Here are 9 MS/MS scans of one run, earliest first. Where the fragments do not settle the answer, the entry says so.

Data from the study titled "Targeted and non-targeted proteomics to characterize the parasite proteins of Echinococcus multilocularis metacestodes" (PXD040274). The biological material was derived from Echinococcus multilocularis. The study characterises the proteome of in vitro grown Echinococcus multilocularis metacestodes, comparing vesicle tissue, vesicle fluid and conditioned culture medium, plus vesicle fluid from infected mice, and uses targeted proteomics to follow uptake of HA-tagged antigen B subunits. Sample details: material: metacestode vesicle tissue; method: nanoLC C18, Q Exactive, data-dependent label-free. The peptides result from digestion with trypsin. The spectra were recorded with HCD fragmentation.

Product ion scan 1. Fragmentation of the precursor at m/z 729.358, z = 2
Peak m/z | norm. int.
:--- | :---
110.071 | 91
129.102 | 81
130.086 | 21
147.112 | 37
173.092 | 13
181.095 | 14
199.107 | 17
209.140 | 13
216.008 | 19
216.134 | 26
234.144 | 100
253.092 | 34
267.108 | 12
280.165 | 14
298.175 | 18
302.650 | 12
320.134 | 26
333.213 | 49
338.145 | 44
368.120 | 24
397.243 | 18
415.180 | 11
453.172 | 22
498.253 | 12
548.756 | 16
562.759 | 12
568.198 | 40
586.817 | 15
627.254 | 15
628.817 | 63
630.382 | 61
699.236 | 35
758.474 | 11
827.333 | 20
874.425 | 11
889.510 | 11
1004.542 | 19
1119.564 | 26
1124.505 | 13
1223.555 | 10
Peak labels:
234.144 y2
110.071 immonium H
129.102 y1-H2O
628.817 y11^2
630.382 y6
333.213 y3
338.145 b3
568.198 b5
147.112 y1
699.236 b6
253.092 internal HD
1119.564 y10
216.134 y2-H2O
320.134 b3-H2O
368.120 internal HDD
453.172 b4
130.086 y1-NH3
827.333 b7
1004.542 y9
397.243 internal PTVV
298.175 internal PTV
199.107 internal PT
280.165 internal PTV-H2O
181.095 internal PT-H2O
173.092 a2
1124.505 b10
562.759 b10^2
267.108 internal EH
758.474 y7
889.510 y8
Peptide matches:
- AEHDDMKPTVVSK isolated at M+1	high
Modified residues: none
Source protein: Programmed cell death 6 interacting protein (EmuJ_000997550, A0A068YG08)
Stretches of unproven order: A1-E2, P8-V10

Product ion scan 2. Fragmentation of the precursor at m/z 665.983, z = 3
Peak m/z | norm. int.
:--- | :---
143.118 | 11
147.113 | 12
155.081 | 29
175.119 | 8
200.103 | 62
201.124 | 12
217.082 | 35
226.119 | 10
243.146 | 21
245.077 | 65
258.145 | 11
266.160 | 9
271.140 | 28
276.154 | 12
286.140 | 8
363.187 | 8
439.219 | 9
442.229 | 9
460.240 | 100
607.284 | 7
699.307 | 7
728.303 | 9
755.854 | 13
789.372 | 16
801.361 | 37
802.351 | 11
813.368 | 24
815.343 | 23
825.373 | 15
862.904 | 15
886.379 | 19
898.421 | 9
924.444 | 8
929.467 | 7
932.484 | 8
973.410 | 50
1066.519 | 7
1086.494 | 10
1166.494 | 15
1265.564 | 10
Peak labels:
460.240 y4
245.077 internal ED
200.103 b3
801.361 y7
217.082 internal SE
271.140 b4
813.368 y14^2
243.146 a4
862.904 y15^2
755.854 y13^2
147.113 y1
201.124 internal LS
276.154 y2
258.145 y2-H2O
442.229 y4-H2O
898.421 y16^2
266.160 internal HK
363.187 y3
286.140 internal AVD
699.307 y12^2
1066.519 y9
Peptide matches:
- AGAAVDLSEDHKPEDPSEK isolated at M+1	high
Modified residues: none
Source protein: protein-serine/threonine phosphatase (EmuJ_001151300, A0A068YFZ7)
Stretches of unproven order: A1-A3, S8-D10, H11-K12, P13-D15

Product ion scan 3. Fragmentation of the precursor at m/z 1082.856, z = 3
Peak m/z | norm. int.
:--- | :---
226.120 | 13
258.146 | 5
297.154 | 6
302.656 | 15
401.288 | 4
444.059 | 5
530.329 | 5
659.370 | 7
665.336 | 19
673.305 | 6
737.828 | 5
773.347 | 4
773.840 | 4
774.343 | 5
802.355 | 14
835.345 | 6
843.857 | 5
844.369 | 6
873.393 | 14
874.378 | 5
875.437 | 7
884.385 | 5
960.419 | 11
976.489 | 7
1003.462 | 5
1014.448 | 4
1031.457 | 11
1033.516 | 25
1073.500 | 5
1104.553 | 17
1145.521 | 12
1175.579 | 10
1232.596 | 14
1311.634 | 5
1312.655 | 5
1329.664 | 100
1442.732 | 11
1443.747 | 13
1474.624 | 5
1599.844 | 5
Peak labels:
1329.664 y13
1033.516 y9
665.336 y13^2
1104.553 y10
873.393 b7
1232.596 y12
802.355 b6
226.120 internal PGA
1443.747 y14+i
1145.521 b10
960.419 b8
1031.457 b9
1442.732 y14
1175.579 y11
875.437 y7
976.489 y8
659.370 y5
673.305 b5
297.154 internal PGAA
843.857 b17-NH3^2
737.828 b14^2
1003.462 a9
258.146 internal TGV
1312.655 y13-NH3
1311.634 y13-H2O
530.329 y4
1474.624 b14
1014.448 b9-NH3
401.288 y3
773.347 b15^2
Peptide matches:
- MRQEQEASANSGGQATGVLPGAAGTSEEELLR isolated at M+2	high
Modified residues: none
Source protein: 26S proteasome non-ATPase regulatory subunit 4 (EmuJ_000725300, A0A068YBW6)
Stretches of unproven order: M1-Q5, S11-Q14, T16-V18, S26-E27, L30-R32

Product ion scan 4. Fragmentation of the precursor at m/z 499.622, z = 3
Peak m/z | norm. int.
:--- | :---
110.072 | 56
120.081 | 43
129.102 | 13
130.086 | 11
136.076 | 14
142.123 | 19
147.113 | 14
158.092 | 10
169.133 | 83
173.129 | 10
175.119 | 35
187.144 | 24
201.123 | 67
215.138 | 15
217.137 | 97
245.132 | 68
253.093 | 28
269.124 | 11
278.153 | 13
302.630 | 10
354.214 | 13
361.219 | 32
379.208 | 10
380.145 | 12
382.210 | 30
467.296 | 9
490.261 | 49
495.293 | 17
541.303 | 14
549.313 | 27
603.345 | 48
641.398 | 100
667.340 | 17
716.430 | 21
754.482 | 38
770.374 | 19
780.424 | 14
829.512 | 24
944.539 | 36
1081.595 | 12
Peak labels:
110.072 immonium H
490.261 y4
603.345 y5
944.539 y8
175.119 y1
361.219 y3
829.512 y7
187.144 a2
716.430 y6
667.340 b6
215.138 b2
780.424 b7
541.303 y9^2
1081.595 y9
158.092 y1-NH3
Peptide matches:
- LTTVHDLLLESVR isolated at M+1	high
Modified residues: none
Source protein: long-chain-fatty-acid--CoA ligase (EmuJ_000708900, A0A068Y8I0)
Stretches of unproven order: L1-T2, T3-V4, S11-V12

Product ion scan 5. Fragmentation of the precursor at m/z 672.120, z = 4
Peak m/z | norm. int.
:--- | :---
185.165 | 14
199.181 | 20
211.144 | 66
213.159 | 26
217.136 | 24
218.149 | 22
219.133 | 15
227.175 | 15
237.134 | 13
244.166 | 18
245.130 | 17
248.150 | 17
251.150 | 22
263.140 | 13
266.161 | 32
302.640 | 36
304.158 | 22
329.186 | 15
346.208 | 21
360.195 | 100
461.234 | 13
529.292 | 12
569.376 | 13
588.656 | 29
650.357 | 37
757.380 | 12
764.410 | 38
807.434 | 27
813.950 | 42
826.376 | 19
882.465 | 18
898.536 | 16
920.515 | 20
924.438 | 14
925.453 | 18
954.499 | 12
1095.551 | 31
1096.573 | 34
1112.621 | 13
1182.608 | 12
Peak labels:
813.950 y14^2
764.410 y13^2
650.357 y11^2
1096.573 y19^2
266.161 b2
588.656 y15^3
807.434 b7
218.149 y2
346.208 y3
920.515 b8
882.465 y15^2
248.150 b2-H2O
329.186 y3-NH3
461.234 y4
529.292 b9^2
Peptide matches:
- HKLLEADIHVLDDRLNQVLDQAK isolated at M+2	fairly high
Modified residues: none
Source protein: Spectrin beta chain (EmuJ_000849000, A0A068YF82)
Stretches of unproven order: H1-K2, E5-D7, L11-D12, D13-L19, A22-K23

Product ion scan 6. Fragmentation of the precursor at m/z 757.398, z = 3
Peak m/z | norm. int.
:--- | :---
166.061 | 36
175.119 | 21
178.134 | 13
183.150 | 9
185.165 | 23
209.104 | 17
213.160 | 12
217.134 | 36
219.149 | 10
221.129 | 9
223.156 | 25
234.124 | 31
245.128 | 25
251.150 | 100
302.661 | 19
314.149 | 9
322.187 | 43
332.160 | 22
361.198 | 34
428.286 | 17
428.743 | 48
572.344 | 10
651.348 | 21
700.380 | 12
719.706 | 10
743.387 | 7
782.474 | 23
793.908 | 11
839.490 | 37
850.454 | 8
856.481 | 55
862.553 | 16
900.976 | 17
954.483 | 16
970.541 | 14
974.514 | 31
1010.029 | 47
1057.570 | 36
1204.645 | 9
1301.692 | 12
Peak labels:
251.150 b2
856.481 y6
428.743 y6^2
1010.029 y17^2
322.187 b3
361.198 y2
974.514 y16^2
223.156 a2
175.119 y1
900.976 y15^2
209.104 internal HA
954.483 y7-NH3
793.908 y13^2
850.454 y14^2
743.387 y12^2
Peptide matches:
- LHAFTLTGC[Carbamidomethyl]LLADPIREWR isolated at M+1	fairly high
Modified residues: carbamidomethylation on C9
Source protein: Sorting and assembly machinery component 50 (EmuJ_000320200, A0A068Y267)
Stretches of unproven order: L1-H2, G8-D13, P14-E17

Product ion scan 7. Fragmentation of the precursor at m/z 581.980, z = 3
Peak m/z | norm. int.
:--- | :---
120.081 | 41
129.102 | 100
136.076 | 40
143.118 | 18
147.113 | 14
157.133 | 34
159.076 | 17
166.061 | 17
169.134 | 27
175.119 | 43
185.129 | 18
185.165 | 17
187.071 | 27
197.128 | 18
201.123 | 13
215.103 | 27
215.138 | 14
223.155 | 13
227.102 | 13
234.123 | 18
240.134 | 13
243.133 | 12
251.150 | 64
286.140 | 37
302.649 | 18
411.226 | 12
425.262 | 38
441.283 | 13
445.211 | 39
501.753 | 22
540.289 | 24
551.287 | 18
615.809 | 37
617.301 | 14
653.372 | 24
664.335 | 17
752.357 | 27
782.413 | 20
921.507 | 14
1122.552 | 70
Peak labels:
129.102 y1-H2O
615.809 y11^2
157.133 a2
302.649 y6^2
185.129 b2
147.113 y1
Peptide matches:
- LASQLVELREAAEADK isolated at M+1	low
- HIAKHHPNNKFIC[Carbamidomethyl]K	very low
More than one sequence is compatible with the scan.

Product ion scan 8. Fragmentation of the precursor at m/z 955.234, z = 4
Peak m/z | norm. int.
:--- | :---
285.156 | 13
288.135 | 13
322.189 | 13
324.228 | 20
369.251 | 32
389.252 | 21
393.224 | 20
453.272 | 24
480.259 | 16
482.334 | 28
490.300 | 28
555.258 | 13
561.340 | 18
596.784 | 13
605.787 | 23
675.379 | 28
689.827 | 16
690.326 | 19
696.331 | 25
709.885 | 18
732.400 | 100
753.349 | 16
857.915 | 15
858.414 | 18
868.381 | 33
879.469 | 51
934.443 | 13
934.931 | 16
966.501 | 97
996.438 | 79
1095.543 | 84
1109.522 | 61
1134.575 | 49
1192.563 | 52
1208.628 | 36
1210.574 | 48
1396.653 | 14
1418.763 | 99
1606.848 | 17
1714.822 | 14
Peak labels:
732.400 y7
1418.763 y13
966.501 y9
1095.543 y10
996.438 b10
1109.522 b11
1192.563 b12-H2O
879.469 y8
1210.574 b12
1208.628 y11
868.381 b9
490.300 y4
675.379 y6
696.331 b7
453.272 internal PLLE
605.787 b12^2
389.252 y3
324.228 internal PLL
393.224 b4
690.326 b13-H2O^2+i
709.885 y13^2
561.340 y5
1606.848 y15
753.349 b8
689.827 b13-H2O^2
480.259 b5
1396.653 b13
596.784 b12-H2O^2
934.443 b19^2
288.135 internal TW
555.258 b11^2
285.156 internal QGV
322.189 b3
Peptide matches:
- HLAASSEGDQITWGSAAQGVLESTPLLESFGNATTLR isolated at M+3	high
Modified residues: none
Source protein: Myosin XV (EmuJ_001038000, A0A068YKH5)
Stretches of unproven order: H1-A3, S6-E7, G14-G19, V20-E22, S23-T24, P25-L26, T35-R37

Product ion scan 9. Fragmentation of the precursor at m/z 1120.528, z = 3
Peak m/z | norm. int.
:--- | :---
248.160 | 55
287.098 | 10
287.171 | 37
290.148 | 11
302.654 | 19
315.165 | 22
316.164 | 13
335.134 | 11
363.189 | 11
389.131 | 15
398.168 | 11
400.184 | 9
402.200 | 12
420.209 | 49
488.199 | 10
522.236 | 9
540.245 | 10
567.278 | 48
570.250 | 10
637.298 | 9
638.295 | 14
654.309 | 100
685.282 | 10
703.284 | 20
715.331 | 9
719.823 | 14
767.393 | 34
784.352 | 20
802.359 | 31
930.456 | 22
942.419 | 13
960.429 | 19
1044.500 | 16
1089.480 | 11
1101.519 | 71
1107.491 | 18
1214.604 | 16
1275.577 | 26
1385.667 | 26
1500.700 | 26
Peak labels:
654.309 y6
1101.519 y10
248.160 y2
420.209 y4
567.278 y5
287.171 a4
767.393 y7
802.359 b9
1385.667 y13
1500.700 y14
1275.577 b14-H2O
930.456 y8
315.165 b4
703.284 b8
784.352 b9-H2O
960.429 b11
1107.491 b12
1044.500 y9
1214.604 y11
389.131 internal SDAD
942.419 b11-H2O
402.200 b5
398.168 internal SYF
335.134 internal GNY
290.148 internal FAA
1089.480 b12-H2O
363.189 y3
570.250 b7-H2O
685.282 b8-H2O
287.098 internal DGN
400.184 internal IDGN
Peptide matches:
- SAGVSDADVSAFVSYFAAIDGNLGNYLSFGDTK isolated at M+1	high
Modified residues: none
Source protein: Dipeptidyl peptidase 3 (EmuJ_001028100, A0A068YK72)
Stretches of unproven order: S1-V4, D6-D8, S10-A11, V13-I19, G21-N22, T32-K33